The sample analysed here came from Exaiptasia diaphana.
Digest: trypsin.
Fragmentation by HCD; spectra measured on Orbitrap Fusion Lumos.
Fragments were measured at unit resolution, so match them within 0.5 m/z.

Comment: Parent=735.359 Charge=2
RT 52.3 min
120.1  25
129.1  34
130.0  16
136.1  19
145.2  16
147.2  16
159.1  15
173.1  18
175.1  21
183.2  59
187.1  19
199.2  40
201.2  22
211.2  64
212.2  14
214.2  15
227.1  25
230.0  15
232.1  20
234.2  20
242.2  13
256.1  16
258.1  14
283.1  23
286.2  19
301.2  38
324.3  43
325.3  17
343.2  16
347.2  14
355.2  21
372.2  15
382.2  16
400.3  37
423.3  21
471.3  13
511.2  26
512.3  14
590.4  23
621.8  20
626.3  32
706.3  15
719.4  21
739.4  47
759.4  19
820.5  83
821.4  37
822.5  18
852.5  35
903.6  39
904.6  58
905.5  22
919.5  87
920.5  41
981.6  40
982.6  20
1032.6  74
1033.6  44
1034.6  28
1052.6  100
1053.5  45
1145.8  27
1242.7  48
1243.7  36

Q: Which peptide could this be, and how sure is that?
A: SGSSVAELLDNYSK, confident, 99%

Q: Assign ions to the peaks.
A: 147.2 (y1) | 234.2 (y2) | 511.2 (y4) | 626.3 (y5) | 739.4 (y6) | 852.5 (y7) | 981.6 (y8) | 1052.6 (y9) | 145.2 (b2) | 232.1 (b3) | 129.1 (y1-H2O) | 214.2 (b3-H2O) | 301.2 (b4-H2O) | 400.3 (b5-H2O) | 471.3 (b6-H2O) | 136.1 (Y immonium) | 982.6 (y8 iso1) | 1053.5 (y9 iso1)

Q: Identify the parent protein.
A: ATP synthase subunit b (A0A913XGQ0), residues 104 to 117.

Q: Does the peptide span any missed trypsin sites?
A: There are none.